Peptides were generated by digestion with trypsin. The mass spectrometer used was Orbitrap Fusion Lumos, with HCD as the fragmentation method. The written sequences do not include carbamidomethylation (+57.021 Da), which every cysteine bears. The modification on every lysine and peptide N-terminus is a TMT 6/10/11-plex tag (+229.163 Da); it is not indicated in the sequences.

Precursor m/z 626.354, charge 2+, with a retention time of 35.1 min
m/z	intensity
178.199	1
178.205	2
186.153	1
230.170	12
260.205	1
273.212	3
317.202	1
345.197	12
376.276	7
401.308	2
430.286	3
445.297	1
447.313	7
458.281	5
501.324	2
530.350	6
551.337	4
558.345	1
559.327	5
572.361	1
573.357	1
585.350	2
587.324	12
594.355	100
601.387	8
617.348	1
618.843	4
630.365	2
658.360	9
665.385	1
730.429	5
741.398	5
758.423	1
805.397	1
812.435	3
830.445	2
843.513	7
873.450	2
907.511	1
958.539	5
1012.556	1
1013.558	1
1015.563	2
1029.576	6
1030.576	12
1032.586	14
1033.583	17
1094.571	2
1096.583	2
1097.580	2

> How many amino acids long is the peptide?
The peptide is 7 residues long.

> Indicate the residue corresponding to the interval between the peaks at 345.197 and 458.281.
Taking the difference yields 113.084, in agreement with leucine or isoleucine (L/I), residue mass 113.084.

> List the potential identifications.
* DLEAM(ox)AK	0.99

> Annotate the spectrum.
  230.170 tag ion
  317.202 a1
  345.197 b1
  376.276 y1
  430.286 a2
  447.313 y2
  458.281 b2
  530.350 y3-CH4SO
  559.327 a3
  587.324 b3
  594.355 precursor-CH4SO++
  601.387 y4-CH4SO
  617.348 precursor-H2O++
  630.365 a4
  658.360 b4
  665.385 y4
  730.429 y5-CH4SO
  741.398 b5-CH4SO
  805.397 b5
  812.435 b6-CH4SO
  843.513 y6-CH4SO
  907.511 y6